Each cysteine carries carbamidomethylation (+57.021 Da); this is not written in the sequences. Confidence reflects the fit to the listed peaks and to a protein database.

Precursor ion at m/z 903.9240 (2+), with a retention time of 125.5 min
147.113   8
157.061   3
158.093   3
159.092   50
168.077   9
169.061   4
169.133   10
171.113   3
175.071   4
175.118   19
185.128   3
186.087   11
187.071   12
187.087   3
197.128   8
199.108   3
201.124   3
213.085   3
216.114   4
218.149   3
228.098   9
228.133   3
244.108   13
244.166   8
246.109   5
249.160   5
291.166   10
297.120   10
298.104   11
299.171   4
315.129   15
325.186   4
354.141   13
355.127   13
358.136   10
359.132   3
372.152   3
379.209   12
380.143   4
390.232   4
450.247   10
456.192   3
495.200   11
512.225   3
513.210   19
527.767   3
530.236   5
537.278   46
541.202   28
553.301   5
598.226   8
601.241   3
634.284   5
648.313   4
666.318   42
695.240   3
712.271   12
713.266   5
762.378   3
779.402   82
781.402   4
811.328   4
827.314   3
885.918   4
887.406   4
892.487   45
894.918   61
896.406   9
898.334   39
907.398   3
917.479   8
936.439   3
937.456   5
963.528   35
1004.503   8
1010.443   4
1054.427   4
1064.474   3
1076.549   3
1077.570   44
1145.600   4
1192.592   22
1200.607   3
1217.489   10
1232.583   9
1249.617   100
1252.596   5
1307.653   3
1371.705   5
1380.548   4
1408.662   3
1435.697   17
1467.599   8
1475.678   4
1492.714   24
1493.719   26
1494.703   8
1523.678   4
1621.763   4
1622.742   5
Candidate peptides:
- QGEGWGDNAILESAGFR - 99%
Formula: C78H115N23O27
Monoisotopic mass: 1805.8333 Da
Precursor error: +0.1 ppm
Intensity explained: 75%
Bonds covered: 14 of 16
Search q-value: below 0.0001
Source protein: Solute-binding protein family 3/N-terminal domain-containing protein (B9G79_12105, A0A1Z3N9Z5)
Position in protein: 141-157
Taxon: Bdellovibrio bacteriovorus
Stretches of unproven order: Q1-G2, G15-F16
Assignments: 158.093 a2 | 159.092 imm W | 168.077 b2-H2O | 169.061 b2-NH3 | 175.118 y1 | 185.128 AI internal | 186.087 b2 | 187.071 GE internal | 216.114 GW-CO internal | 244.108 GW internal | 297.120 b3-H2O | 298.104 b3-NH3 | 299.171 NAI internal | 315.129 b3 | 354.141 b4-H2O | 355.127 b4-NH3 | 358.136 GDNA internal | 359.132 WGD internal | 372.152 b4 | 379.209 y3 | 450.247 y4 | 537.278 y5 | 541.202 b5-NH3 | 598.226 b6-NH3 | 648.313 y6-H2O | 666.318 y6 | 712.271 b7-H2O | 762.378 y7-NH3 | 779.402 y7 | 892.487 y8 | 894.918 precursor-H2O²⁺ | 898.334 b9-NH3 | 963.528 y9 | 1010.443 b10-H2O | 1077.570 y10 | 1192.592 y11 | 1232.583 y12-NH3 | 1249.617 y12 | 1435.697 y13 | 1475.678 y14-NH3 | 1492.714 y14 | 1493.719 y14 M+1 | 1621.763 y15

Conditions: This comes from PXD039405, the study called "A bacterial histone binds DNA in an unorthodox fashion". Conditions of this sample: organism: Bdellovibrio bacteriovorus; material: cells; extract: whole cell extract; method: Q Exactive, HCD, 120 min gradient. Proteins were subjected to digestion with trypsin. Fragmentation was carried out by HCD.